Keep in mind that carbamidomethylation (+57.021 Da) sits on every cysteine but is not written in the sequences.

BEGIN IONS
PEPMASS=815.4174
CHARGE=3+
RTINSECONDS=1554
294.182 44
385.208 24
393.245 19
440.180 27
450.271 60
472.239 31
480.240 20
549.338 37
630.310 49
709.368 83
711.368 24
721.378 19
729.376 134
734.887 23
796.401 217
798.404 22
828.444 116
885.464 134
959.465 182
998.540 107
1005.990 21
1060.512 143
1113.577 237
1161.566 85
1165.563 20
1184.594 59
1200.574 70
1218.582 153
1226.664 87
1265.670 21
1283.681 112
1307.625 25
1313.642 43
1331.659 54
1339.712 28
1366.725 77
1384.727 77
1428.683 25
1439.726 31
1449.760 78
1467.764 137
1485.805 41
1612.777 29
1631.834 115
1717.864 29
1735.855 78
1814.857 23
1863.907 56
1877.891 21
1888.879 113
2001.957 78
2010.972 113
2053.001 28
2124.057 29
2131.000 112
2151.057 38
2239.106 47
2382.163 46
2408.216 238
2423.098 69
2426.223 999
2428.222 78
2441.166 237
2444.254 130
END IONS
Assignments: 294.182 y2+ | 393.245 y3+ | 450.271 y4+ | 549.338 y5+ | 709.368 y6+ | 796.401 y7+ | 959.465 y8+ | 480.240 y8++ | 1060.512 y9+ | 1161.566 y10+ | 1218.582 y11+ | 1331.659 y12+ | 472.239 b4+ | 630.310 b6+ | 729.376 b7+ | 828.444 b8+ | 885.464 b9+ | 998.540 b10+ | 1113.577 b11+ | 1226.664 b12+ | 1283.681 b13+ | 1384.727 b14+ | 1735.855 b17+ | 2151.057 b21+ | 1200.574 y11-H2O+ | 1313.642 y12-H2O+ | 1428.683 y13-H2O+ | 711.368 b7-H2O+ | 1265.670 b13-H2O+ | 1366.725 b14-H2O+ | 1467.764 b15-H2O+ | 734.887 b15-NH3++ | 1717.864 b17-H2O+ | 1877.891 b18-H2O+ | 385.208 internal VGID
Possible identities:
1) KEDVGTVVGIDLGTTYSCVGVFK (0.99)
Modified residues: only the fixed ones | Elemental formula: C108H174N26O36S | Monoisotopic mass: 2443.2305 Da | Mass error: -0.0 ppm | Intensity explained: 49% | Cleavages seen: 17 of 22 | Protein match: Endoplasmic reticulum chaperone BiP (Hspa5, P20029) | Location: 25-47

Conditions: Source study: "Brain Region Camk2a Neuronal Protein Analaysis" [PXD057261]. Sample from Mus musculus. Conditions of this sample: extract: BONCAT-labelled protein enrichment (DBCO beads). Digestion enzyme: trypsin. Run on timsTOF Pro.